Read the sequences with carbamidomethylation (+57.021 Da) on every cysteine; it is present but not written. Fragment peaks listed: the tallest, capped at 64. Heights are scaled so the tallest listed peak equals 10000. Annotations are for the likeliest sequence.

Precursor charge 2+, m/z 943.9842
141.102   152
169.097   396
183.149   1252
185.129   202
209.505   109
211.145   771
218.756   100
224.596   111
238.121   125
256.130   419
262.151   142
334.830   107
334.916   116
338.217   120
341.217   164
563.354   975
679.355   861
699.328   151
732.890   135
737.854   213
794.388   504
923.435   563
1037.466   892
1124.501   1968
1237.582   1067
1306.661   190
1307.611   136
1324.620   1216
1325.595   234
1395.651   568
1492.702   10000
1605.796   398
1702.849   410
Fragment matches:
y2 +SR: 262.151
y6: 679.355
y7 +D: 794.388
y8 +E: 923.435
y9 +N: 1037.466
y10 +S: 1124.501
y11 +L: 1237.582
y12 +S: 1324.620
y13 +A: 1395.651
y14 +P: 1492.702
y15 +L: 1605.796
y16 +P: 1702.849
b2 +IA: 185.129
b6: 563.354
y12-NH3: 1307.611
y14-H2O++: 737.854
int. AP-CO: 141.102
int. AP: 169.097
int. PL-CO: 183.149
int. PL: 211.145
int. PAS-H2O: 238.121
int. PAS: 256.130
Likeliest peptide: IAPLPASLSNEDFQAASR
How sure: confident, 99%
Could also be: none found
PTMs: none
Chemical formula: C82H131N23O28
Theoretical neutral mass: 1885.9534 Da
Precursor mass error: +0.2 ppm
Explained intensity: 94%
Bond coverage: 12 of 17
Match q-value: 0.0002
Protein: Uncharacterized protein LOC113500038 isoform X1 (LOC113500038, A0A7E5W797)
Taxon: Trichoplusia ni

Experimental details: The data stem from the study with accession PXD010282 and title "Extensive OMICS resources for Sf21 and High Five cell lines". The study covers Spodoptera frugiperda and Trichoplusia ni. Sample conditions: strain: High Five; material: cells; extract: tryptic peptides, high pH reversed-phase prefractionated; method: MaxQuant Andromeda peak list, HCD FTMS. Cleaved with trypsin. Note that fragments of known charge are reported as if singly charged.